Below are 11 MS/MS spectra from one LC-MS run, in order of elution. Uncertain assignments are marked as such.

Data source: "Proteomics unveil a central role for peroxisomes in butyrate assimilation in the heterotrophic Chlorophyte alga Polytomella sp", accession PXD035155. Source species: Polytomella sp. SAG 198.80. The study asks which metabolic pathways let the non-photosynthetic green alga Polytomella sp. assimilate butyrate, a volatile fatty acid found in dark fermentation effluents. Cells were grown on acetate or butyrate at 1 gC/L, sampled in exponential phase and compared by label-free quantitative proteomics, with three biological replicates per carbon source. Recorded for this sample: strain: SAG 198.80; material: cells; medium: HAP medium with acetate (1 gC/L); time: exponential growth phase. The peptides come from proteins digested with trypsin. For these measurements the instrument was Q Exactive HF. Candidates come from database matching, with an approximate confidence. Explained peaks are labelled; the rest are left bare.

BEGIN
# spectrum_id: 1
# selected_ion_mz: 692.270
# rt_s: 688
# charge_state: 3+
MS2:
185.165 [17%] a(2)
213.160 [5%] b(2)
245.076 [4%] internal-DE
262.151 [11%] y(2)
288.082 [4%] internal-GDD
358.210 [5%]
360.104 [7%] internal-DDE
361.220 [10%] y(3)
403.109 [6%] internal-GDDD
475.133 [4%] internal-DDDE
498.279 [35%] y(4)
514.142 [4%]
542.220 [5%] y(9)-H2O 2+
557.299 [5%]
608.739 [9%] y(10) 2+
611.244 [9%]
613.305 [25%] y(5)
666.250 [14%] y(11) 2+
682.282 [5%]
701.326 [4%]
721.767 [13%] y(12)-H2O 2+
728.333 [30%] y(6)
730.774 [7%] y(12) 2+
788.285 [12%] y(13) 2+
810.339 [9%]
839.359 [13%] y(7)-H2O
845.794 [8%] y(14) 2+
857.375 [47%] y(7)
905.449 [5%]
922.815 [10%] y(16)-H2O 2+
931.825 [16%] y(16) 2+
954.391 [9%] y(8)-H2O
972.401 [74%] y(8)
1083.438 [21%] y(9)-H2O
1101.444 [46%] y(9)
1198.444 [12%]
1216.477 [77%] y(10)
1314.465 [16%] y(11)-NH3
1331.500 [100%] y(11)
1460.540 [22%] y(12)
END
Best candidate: VLGDDDEDDEDEDDHVSR (firm)

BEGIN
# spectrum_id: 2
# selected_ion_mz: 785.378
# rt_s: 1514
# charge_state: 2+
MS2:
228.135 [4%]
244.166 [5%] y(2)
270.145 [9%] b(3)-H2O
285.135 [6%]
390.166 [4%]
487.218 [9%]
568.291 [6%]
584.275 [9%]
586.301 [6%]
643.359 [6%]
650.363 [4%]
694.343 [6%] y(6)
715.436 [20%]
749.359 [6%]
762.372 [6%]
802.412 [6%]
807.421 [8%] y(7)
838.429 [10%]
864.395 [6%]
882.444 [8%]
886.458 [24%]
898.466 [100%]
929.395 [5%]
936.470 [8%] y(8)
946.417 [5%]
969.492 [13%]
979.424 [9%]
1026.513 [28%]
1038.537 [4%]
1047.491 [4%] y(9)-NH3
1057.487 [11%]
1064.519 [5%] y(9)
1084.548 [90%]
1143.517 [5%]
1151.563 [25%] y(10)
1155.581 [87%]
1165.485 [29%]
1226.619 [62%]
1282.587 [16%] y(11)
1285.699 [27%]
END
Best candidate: STVMSQELYDATPK (good)

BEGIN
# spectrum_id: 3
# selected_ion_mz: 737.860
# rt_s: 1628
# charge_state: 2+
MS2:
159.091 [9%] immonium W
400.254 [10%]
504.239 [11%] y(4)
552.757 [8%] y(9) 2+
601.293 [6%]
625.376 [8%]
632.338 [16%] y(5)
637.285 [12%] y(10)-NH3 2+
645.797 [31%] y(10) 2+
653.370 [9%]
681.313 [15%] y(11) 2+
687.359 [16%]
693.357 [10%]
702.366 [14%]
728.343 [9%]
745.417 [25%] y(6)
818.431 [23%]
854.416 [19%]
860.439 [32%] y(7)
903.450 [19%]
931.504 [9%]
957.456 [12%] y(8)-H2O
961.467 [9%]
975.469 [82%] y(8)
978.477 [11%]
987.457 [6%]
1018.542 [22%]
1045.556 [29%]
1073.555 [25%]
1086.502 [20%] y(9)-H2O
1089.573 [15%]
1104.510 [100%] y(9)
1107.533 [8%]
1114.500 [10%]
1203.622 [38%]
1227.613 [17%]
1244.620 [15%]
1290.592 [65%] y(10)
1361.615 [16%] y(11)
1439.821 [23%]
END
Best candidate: LAWEDDLKEAER (firm)

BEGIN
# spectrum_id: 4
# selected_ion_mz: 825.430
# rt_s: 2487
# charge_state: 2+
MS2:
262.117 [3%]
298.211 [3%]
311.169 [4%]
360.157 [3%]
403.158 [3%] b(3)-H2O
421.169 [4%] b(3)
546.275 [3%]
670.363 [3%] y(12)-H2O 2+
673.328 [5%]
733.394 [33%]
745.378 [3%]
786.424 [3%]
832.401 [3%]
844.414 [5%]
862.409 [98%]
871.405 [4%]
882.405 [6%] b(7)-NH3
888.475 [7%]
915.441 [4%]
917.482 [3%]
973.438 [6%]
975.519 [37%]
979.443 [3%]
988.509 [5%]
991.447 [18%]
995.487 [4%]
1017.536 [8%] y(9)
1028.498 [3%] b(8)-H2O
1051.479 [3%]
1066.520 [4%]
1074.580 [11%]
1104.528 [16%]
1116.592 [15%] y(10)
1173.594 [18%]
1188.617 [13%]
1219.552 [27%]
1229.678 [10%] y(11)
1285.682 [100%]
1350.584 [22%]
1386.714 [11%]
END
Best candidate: EYQIVEHFLGSSLK (tentative)

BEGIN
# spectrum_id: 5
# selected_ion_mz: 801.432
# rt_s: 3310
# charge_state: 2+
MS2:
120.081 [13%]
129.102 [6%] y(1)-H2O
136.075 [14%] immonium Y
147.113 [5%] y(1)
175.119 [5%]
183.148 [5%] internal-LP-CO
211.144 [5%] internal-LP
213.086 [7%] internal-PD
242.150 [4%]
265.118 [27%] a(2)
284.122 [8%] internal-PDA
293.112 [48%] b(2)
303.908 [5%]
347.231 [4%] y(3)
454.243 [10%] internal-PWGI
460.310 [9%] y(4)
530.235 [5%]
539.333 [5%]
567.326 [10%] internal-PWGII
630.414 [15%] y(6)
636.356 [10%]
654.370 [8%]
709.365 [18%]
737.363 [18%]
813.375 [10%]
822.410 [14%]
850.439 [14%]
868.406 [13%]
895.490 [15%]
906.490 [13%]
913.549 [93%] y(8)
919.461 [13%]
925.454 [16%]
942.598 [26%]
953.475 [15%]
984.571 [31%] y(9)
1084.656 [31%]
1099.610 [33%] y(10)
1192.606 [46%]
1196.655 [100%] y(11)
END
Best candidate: YELPDAPWGIISIK (firm)

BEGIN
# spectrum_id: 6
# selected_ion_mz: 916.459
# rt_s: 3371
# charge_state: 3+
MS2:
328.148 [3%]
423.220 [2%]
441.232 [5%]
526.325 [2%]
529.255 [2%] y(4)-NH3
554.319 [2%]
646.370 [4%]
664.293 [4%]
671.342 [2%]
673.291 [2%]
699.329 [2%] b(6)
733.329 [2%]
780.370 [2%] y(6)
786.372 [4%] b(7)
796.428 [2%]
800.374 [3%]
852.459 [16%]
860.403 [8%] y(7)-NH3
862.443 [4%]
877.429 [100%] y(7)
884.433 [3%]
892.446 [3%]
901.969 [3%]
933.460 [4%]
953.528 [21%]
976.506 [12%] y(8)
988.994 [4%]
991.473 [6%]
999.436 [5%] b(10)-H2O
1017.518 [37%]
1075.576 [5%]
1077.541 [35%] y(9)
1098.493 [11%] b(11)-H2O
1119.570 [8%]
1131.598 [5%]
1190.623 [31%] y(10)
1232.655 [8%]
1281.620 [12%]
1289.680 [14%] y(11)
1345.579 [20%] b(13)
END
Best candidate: QIAEEQSGSSVNDLVLTVPSFWGQR (good)

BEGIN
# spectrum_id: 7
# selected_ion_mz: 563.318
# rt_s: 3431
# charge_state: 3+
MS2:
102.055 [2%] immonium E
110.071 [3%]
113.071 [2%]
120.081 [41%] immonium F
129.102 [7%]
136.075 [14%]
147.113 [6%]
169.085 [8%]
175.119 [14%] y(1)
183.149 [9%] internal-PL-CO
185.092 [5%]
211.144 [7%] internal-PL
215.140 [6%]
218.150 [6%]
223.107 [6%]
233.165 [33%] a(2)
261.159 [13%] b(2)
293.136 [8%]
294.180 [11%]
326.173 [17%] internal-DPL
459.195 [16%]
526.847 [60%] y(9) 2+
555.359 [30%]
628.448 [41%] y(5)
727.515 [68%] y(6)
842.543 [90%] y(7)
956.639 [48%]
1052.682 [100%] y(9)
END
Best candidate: FLEMDPLDVLLVKR (good)

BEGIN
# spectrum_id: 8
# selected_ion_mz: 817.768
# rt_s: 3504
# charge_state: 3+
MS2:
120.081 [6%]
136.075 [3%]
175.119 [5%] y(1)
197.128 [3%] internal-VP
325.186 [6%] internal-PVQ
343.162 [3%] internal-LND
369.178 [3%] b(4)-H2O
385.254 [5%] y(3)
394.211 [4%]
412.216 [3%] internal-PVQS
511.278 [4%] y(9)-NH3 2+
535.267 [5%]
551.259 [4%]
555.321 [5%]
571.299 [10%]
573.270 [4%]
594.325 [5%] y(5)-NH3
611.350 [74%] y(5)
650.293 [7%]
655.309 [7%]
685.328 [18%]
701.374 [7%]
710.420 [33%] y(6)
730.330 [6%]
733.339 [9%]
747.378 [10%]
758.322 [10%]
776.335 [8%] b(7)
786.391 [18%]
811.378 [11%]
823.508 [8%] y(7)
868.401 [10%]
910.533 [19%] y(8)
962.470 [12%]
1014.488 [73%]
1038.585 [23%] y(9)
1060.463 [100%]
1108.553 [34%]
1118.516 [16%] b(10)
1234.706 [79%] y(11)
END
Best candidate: ESGLM[Oxidation]LELNDVPVQSLVPEPLR (good)

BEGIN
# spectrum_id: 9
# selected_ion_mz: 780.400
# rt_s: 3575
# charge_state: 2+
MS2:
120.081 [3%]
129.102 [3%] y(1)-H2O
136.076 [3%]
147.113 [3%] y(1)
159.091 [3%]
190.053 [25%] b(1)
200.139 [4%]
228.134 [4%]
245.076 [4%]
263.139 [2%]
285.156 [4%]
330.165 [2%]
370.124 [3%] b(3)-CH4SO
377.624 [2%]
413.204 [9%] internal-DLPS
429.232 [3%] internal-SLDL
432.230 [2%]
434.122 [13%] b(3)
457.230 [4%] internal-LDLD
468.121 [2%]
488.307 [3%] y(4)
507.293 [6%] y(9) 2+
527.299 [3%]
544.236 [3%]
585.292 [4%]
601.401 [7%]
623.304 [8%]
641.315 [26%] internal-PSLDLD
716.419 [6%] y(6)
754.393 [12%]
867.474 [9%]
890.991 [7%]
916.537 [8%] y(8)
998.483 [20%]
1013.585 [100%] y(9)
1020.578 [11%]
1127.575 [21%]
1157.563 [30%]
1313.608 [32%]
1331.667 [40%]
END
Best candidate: [Acetyl]-M[Oxidation]EDLPSLDLDLLK (firm)

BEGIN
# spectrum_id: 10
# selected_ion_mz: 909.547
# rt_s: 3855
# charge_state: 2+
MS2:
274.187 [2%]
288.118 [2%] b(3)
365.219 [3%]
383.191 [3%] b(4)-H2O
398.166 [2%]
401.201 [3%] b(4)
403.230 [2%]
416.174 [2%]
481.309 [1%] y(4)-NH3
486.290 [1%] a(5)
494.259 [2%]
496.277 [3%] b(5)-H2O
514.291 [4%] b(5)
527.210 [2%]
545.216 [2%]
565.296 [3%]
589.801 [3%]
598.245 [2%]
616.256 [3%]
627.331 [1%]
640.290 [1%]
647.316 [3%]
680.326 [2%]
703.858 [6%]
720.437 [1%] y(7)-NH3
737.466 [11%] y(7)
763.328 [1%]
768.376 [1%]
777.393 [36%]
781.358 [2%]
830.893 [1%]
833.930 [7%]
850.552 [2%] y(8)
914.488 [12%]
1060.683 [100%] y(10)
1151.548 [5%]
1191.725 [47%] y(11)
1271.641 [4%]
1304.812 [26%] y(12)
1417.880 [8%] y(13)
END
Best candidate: ADTILIMPIIPAAPLLR (good)

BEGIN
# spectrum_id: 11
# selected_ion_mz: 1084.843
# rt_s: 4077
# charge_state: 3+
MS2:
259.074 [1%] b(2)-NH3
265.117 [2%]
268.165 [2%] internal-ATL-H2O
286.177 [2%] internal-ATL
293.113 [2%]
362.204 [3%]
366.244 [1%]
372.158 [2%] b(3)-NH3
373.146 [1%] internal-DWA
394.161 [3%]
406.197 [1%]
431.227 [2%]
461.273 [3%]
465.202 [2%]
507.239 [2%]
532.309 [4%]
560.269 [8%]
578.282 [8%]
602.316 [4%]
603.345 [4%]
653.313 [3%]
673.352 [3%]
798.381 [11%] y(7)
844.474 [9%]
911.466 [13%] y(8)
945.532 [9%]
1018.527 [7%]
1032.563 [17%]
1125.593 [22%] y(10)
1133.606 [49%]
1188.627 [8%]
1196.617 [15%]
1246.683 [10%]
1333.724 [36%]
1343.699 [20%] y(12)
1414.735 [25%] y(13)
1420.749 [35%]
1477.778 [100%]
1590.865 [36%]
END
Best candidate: QM[Oxidation]IESGTGLDWAMAEAMAFATLLSEGNHVR (tentative)